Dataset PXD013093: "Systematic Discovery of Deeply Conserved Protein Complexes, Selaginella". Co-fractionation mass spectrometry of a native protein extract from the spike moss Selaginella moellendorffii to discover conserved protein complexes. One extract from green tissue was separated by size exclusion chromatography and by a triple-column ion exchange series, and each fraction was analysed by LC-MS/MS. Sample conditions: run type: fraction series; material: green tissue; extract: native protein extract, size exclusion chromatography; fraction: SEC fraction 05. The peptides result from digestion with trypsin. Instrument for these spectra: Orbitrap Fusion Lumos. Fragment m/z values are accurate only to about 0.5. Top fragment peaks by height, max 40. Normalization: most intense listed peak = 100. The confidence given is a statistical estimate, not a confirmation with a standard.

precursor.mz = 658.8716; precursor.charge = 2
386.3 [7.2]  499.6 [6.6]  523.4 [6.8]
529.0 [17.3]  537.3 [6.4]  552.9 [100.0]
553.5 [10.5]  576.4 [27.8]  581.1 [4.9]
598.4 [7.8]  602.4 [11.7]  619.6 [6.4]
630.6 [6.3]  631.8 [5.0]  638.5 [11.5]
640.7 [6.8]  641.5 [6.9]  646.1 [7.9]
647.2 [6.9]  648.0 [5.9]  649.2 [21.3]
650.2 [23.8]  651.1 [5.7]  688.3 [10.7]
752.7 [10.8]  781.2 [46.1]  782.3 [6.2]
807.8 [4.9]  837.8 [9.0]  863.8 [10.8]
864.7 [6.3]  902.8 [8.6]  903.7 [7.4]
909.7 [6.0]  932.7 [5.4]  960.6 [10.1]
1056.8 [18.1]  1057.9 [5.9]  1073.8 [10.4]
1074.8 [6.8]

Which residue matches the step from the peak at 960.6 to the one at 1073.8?
It works out to 113.2, which fits leucine or isoleucine (L/I) (residue mass 113.1).

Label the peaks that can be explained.
529.0 (y9++), 553.5 (y5-H2O), 602.4 (y10++), 650.2 (precursor-H2O++), 909.7 (y8), 932.7 (a8), 960.6 (b8), 1056.8 (y9), 1057.9 (y9 13C), 1073.8 (b9), 1074.8 (b9 13C)

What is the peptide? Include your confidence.
IFFSNHLTLPK
Confidence: high

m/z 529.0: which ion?
At m/z 529.0: y9++, corresponding to the last 9 residues (FSNHLTLPK), charge 2+.

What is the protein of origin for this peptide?
Lipoxygenase (SELMODRAFT_170977, D8RF95), residues 143 to 153; it is shared, with other genes numbering 1.

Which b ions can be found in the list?
b8 and b9.

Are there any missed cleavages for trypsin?
The peptide contains none.